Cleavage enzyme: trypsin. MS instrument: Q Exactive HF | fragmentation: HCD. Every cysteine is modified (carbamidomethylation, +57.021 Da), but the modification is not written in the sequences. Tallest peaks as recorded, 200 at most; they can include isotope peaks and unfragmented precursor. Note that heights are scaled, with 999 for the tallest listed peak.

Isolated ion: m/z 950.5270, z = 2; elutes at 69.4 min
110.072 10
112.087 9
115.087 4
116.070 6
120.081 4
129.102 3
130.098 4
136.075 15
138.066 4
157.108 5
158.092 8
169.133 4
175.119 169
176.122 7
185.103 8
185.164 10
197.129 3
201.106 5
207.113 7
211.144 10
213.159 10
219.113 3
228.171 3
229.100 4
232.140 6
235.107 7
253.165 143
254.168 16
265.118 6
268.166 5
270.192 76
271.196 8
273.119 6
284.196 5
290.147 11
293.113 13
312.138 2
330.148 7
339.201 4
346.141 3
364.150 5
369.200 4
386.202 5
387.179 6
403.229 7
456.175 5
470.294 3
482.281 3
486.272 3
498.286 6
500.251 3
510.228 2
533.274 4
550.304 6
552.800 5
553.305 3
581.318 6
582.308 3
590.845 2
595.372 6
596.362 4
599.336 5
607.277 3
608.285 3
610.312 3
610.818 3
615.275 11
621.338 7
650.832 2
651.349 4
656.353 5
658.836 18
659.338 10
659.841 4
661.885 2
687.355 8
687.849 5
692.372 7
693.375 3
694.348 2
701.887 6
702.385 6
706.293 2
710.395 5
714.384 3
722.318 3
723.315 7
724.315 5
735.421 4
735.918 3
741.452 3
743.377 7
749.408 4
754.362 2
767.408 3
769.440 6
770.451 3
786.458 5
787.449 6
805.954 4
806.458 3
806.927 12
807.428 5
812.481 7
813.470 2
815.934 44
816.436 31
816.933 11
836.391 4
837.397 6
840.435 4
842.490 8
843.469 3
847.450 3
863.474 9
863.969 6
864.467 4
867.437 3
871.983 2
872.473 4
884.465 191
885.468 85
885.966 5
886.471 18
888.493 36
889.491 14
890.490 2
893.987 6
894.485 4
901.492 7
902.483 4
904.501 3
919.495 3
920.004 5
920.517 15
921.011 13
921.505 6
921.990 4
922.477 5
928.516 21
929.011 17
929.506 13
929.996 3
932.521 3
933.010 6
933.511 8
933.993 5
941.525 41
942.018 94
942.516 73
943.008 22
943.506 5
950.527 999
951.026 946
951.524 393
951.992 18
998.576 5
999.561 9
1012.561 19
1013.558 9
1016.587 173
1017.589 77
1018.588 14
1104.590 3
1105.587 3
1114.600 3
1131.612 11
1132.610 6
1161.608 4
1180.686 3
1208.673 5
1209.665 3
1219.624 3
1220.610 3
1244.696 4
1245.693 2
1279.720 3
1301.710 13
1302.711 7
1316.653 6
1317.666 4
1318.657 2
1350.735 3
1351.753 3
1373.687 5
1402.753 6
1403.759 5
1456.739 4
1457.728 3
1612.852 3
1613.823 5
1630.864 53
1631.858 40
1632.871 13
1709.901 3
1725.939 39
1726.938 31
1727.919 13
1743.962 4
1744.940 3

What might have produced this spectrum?
LRPMTGLDKPVAAFLDR [99%]

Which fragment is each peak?
- y1+, 175.119
- y2+, 290.147
- y3+, 403.229
- y4+, 550.304
- y5+, 621.338
- y6+, 692.372
- y8+, 888.493
- y9+, 1016.587
- y10+, 1131.612
- y11+, 1244.696
- y12+, 1301.710
- y13+, 1402.753
- y13++, 701.887
- y14++, 767.408
- y15+, 1630.864
- y15++, 815.934
- y16++, 893.987
- b2+, 270.192
- b4+, 498.286
- b5+, 599.336
- b6+, 656.353
- b7+, 769.440
- b8+, 884.465
- b9+, 1012.561
- b11+, 1208.673
- b12+, 1279.720
- b14++, 749.408
- b15++, 805.954
- b16+, 1725.939
- b16++, 863.474
- y1-H2O+, 157.108
- y1-NH3+, 158.092
- y2-NH3+, 273.119
- y3-NH3+, 386.202
- y4-NH3+, 533.274
- y9-H2O+, 998.576
- y9-NH3+, 999.561
- y10-NH3+, 1114.600
- y15-H2O+, 1612.852
- y15-NH3+, 1613.823
- y15-H2O++, 806.927
- b2-NH3+, 253.165
- b5-H2O+, 581.318
- b5-NH3+, 582.308
- b8-NH3+, 867.437
- a11+, 1180.686
- parent-H2O++, 941.525
- parent-NH3++, 942.018
- parent++, 950.527
- int PV-CO, 169.133
- int PV, 197.129
- int PM-CO, 201.106
- int AF, 219.113
- int PM, 229.100
- int PVA, 268.166
- int PMT-H2O, 312.138
- int PMT, 330.148
- int PVAA, 339.201
- int PVAAF, 486.272
- int PMTGL, 500.251
- imm(R-NH3), 112.087
- imm(F), 120.081
- y1+ 13C, 176.122
- b2-NH3+ 13C, 254.168
- b2+ 13C, 271.196
- y6+ 13C, 693.375
- y13++ 13C, 702.385
- b15++ 13C, 806.458
- y15-H2O++ 13C, 807.428
- y15++ 13C, 816.436
- y15++ 13C2, 816.933
- b16++ 13C, 863.969
- b16++ 13C2, 864.467
- b8+ 13C, 885.468
- b8+ 13C2, 886.471
- y8+ 13C, 889.491
- y8+ 13C2, 890.490
- y16++ 13C, 894.485
- parent-NH3++ 13C, 942.516
- parent++ 13C, 951.026
- parent++ 13C2, 951.524
- b9+ 13C, 1013.558
- y9+ 13C, 1017.589
- y9+ 13C2, 1018.588
- y10+ 13C, 1132.610
- y11+ 13C, 1245.693
- y12+ 13C, 1302.711
- y13+ 13C, 1403.759
- y15+ 13C, 1631.858
- y15+ 13C2, 1632.871
- b16+ 13C, 1726.938

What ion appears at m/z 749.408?
The ion at m/z 749.408 is b14++, corresponding to the first 14 residues (LRPMTGLDKPVAAF), charge 2+.

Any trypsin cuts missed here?
There are none.

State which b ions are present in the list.
b2, b4, b5, b6, b7, b8, b9, b11, b12, b14, b15 and b16.